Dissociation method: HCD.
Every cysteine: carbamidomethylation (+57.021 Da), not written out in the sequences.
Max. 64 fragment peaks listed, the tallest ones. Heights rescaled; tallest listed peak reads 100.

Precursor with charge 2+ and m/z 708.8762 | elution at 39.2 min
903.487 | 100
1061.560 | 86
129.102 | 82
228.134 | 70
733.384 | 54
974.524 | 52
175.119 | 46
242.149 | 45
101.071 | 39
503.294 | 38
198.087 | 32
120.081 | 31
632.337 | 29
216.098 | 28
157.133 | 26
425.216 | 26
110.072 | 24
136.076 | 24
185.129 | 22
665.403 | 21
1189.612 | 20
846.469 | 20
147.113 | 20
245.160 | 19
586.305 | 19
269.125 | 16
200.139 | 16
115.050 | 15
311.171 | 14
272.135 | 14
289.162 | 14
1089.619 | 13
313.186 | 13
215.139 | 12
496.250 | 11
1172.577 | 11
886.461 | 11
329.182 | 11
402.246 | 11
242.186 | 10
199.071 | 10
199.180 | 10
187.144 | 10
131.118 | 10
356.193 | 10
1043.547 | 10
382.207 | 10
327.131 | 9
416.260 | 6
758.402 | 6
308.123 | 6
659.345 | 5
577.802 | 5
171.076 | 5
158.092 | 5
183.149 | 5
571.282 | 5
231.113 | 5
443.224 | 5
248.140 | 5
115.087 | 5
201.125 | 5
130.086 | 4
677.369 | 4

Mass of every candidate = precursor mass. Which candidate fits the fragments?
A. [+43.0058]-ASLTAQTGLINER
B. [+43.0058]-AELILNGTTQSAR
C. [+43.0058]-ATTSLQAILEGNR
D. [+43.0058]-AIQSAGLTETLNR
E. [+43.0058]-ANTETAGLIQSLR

It's D: [+43.0058]-AIQSAGLTETLNR.

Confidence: very high
Peak annotations:
175.119: y1
289.162: y2
402.246: y3
503.294: y4
632.337: y5
733.384: y6
846.469: y7
903.487: y8
974.524: y9
1061.560: y10
1189.612: y11
115.050: b1
228.134: b2
356.193: b3
443.224: b4
571.282: b6
158.092: y1-NH3
272.135: y2-NH3
886.461: y8-NH3
1043.547: y10-H2O
586.305: y11-H2O^2+
425.216: b4-H2O
496.250: b5-H2O
200.139: a2
187.144: int. LT-CO
198.087: int. QS-H2O
215.139: int. LT
216.098: int. QS
242.149: int. IQ
311.171: int. IQS-H2O
329.182: int. IQS
101.071: imm Q